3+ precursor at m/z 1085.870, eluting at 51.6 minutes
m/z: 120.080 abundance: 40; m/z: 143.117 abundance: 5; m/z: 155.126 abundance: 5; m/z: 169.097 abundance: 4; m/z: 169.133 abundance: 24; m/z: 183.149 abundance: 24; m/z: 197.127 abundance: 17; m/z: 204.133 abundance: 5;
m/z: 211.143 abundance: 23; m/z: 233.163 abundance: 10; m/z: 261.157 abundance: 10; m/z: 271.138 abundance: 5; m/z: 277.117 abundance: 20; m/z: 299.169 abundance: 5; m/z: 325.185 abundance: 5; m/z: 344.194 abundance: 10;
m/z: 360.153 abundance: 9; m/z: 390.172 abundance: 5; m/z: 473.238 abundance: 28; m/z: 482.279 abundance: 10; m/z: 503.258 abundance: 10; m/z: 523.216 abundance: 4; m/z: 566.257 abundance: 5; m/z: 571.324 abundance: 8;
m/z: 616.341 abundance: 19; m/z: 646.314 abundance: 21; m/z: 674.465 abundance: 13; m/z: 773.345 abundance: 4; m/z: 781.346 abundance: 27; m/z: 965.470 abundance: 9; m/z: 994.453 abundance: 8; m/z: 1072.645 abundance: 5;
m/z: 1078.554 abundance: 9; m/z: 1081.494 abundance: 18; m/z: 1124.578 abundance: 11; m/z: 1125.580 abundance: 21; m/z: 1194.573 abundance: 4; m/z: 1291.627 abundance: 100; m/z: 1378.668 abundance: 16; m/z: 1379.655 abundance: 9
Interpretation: FGGQLLSFDIGDQPVFEIPLSNVSQC[+57.0215]TTGK as its M+1 isotope (about even, 50%); or FGGQLLSFDIGDQ[+0.9840]PVFEIPLSNVSQC[+57.0215]TTGK (about even, 40%)
Source protein: FACT complex subunit SSRP1 (SSRP1, Q08945) | Organism: Homo sapiens
Peak annotations, taking the likeliest candidate: y2 204.133, y5 566.257, y7 781.346, y9 994.453, y10 1081.494, y11 1194.573, y12 1291.627, y12^2 646.314, b4 390.172, b5 503.258, b6 616.341, b9 965.470, b10 1078.554, b13 1378.668, int PV-CO 169.133, int IP-CO 183.149, int PV 197.127, int IP 211.143, int FE 277.117, int GQL 299.169, int QPV 325.185, int PVF 344.194, int PVFE 473.238, imm. F 120.080

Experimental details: The specimen is from Homo sapiens. Fragmented by HCD.